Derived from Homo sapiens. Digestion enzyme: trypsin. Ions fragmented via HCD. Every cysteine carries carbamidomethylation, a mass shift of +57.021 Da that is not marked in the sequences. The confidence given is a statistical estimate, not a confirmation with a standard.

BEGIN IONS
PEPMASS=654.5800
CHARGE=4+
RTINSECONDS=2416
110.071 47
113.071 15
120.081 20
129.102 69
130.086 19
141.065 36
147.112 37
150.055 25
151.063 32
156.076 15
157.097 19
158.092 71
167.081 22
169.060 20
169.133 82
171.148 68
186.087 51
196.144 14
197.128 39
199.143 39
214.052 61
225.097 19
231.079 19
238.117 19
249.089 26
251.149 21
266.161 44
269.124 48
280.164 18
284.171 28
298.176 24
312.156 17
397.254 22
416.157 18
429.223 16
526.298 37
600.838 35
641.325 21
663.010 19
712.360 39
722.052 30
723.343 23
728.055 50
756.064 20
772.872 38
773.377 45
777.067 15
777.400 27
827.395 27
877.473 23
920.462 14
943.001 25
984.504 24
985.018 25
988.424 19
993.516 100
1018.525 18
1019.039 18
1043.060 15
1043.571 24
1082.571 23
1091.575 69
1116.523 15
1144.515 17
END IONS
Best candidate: NATM[+15.9949]PVTMLIRVKTSEDADELHK, high, 99%
Mods: oxidation on M4 | Molecular formula: C110H187N31O38S2 | Precursor mass error: -7.1 ppm | Explained intensity: 62% | Protein's organism: Homo sapiens
Assignments:
110.07 immonium H
129.10 y1-H2O+
130.09 y1-NH3+
147.11 y1+
158.09 a2+
169.06 b2-NH3+
169.13 PV-CO internal
186.09 b2+
197.13 PV internal
231.08 TM[+15.9949]-H2O internal
249.09 TM[+15.9949] internal
251.15 LH internal
266.16 y2-H2O+
269.12 b3-H2O+
280.16 PVT-H2O internal
284.17 y2+
298.18 PVT internal
312.16 y5-H2O++
397.25 y3+
416.16 b4-H2O+
526.30 y4+
641.33 y5+
712.36 y6+
728.06 y19+++
777.07 y20+++
777.40 y20+++ isotope
827.40 y7+
877.47 y15++
943.00 y16++
984.50 y17-H2O++
993.52 y17++
1043.06 y18++
1082.57 y19-H2O++
1091.58 y19++
1144.52 y10+